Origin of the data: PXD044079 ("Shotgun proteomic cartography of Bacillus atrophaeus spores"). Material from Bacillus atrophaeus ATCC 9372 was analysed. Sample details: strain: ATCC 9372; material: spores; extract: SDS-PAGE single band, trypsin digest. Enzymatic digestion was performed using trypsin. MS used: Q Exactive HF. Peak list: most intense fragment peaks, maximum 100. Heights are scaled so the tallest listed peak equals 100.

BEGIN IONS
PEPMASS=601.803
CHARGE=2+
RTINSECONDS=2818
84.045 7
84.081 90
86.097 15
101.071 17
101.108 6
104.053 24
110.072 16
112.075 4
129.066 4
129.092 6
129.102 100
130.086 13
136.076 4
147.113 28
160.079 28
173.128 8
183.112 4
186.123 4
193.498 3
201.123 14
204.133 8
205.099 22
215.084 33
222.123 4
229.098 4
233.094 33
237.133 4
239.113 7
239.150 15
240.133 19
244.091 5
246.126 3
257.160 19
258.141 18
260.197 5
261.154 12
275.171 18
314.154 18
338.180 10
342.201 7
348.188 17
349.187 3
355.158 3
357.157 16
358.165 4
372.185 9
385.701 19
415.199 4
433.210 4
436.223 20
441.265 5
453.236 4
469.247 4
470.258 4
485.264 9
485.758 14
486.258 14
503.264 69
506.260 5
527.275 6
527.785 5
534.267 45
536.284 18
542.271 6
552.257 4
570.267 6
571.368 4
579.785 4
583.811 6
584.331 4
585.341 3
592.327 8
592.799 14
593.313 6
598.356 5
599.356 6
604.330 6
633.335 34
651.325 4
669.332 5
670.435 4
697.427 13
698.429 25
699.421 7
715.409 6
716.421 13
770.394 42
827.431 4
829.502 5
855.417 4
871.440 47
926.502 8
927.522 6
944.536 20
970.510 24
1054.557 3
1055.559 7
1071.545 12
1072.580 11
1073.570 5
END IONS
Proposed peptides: {"MTVTHVWSGGK": "99%"}
Mods: none
Bond coverage: 10 of 10
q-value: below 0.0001
From protein: P-type calcium transport ATPase (BATR1942_05620, A0ABN3ZBE9)
Location: 336-346
Taxon: Bacillus atrophaeus
Measured neutral mass: 1201.591 Da
Residues whose order the peaks leave open: none
Fragment matches: y1-H2O 129.102, imm K-NH3 84.081, y8 871.440, y5 534.267, y7 770.394, y6 633.335, b2 233.094, b2-H2O 215.084, y1 147.113, y9 970.510, imm M 104.053, a2 205.099, y8++ 436.223, y7++ 385.701, b3-H2O 314.154, y10++ 536.284, y4 348.188, imm H 110.072, y9++ 485.758, y9++ isotope 486.258, internal TV 201.123, precursor-H2O++ 592.799, y1-NH3 130.086, y10 1071.545, y3 261.154, internal VTH 338.180, y2 204.133, internal TV-CO 173.128, internal TH 239.113, b5 570.267, y10-H2O++ 527.275, a5 542.271, imm K 101.108, b6 669.332, internal HV 237.133, b5-H2O 552.257, y2-H2O 186.123, b4-H2O 415.199, b7 855.417, b6-H2O 651.325, b4 433.210, internal TV-H2O 183.112
Another precursor seems to contribute: KQDIIVPMQK, charge 2, m/z 600.34; its peaks: b2 257.160, y2 275.171, b3 372.185, y4 503.264, b5 598.356, b6 697.427